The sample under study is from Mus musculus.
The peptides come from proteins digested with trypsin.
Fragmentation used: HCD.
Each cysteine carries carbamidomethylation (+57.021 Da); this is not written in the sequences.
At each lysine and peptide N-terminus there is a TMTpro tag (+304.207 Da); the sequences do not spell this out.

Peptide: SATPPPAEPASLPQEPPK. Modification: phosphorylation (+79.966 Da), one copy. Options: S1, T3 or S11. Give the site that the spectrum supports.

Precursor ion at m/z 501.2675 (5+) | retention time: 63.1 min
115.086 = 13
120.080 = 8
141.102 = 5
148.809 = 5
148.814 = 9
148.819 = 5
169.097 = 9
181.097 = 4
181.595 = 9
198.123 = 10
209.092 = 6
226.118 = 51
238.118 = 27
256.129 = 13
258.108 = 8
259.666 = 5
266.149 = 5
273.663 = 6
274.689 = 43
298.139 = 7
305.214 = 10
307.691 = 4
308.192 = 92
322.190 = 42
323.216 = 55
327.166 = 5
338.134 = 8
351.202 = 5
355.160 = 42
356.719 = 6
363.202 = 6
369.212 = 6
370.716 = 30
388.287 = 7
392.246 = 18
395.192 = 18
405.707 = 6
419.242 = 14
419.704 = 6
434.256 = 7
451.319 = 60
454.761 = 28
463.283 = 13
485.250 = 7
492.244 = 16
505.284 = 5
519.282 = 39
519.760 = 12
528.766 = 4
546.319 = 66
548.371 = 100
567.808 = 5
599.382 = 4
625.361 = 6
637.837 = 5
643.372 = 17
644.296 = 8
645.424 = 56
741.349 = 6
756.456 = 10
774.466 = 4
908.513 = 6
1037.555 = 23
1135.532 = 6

T3 is the site: SAT[Phospho]PPPAEPASLPQEPPK. b1 at 392.246 and b2 at 463.283 can be matched with the modification on T3, but not with it on S1. T3 fits b3 at 644.296, b4 at 741.349 and b8 at 1135.532; the alternative, S11, fails to.

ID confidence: very high
Ion assignments:
548.37: y2
546.32: b3-H3PO4
451.32: y1
645.42: y3
323.22: y3 2+
226.12: int(PQ)
274.69: y2 2+
355.16: int(PQE)
238.12: int(PAS-H2O)
1037.56: b8-H3PO4
392.25: b1
395.19: int(PPAE)
643.37: b4-H3PO4
492.24: int(PPPAE)
463.28: b2
256.13: int(PAS)
305.21: tag ion
756.46: y4-H2O
198.12: int(PQ-CO)
169.10: int(PA)
258.11: int(QE)
644.30: b3
298.14: int(PAE)
908.51: b7-H3PO4
369.21: int(PASL)
363.20: int(PPPA)
741.35: b4
1135.53: b8
266.15: int(PPA)
141.10: int(PA-CO)
774.47: y4